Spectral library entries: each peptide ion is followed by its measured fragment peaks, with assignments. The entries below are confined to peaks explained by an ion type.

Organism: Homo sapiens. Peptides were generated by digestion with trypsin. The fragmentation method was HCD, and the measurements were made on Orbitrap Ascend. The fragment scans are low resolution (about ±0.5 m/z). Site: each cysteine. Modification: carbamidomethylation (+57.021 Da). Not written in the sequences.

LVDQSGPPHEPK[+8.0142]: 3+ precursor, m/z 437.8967
155.09=18.3 y1
185.11=100.0 a2
213.10=17.0 b2
252.08=44.2 y2
349.24=13.9 b7^2
381.17=13.3 y3
428.77=33.7 y8^2
431.95=14.1 precursor-18^3
518.21=37.8 y4
519.20=14.1 y4+i
526.31=16.8 b5-17
550.43=13.3 y10^2
615.38=38.7 y5
712.44=45.2 y6
769.46=34.7 y7
856.47=59.8 y8
Estimated confidence: 99%

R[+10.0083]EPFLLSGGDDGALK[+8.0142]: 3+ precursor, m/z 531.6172
137.11=14.6 y1-18
155.10=12.8 y1
296.13=7.2 b2
393.15=6.2 b3
396.29=11.3 y4
414.14=8.8 y9^2
511.25=11.9 y5
512.24=12.6 a4
525.56=13.9 precursor-18^3
540.34=67.5 b4
541.53=5.6 b4+i
625.44=39.9 a5
653.39=100.0 b5
683.39=19.6 y7
738.50=13.5 a6
740.40=36.4 y8
766.51=19.7 b6
809.46=8.0 y9-18
827.45=62.9 y9
940.52=7.5 y10
Estimated confidence: 99%

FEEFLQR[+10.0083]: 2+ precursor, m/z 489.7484
167.11=10.2 y1-18
185.10=21.9 y1
249.06=38.7 a2
277.09=23.3 b2
313.21=10.4 y2
426.26=21.2 y3
573.36=42.3 y4
684.41=15.1 y5-18
702.42=100.0 y5
703.47=13.1 y5+i
831.51=38.9 y6
Estimated confidence: 99%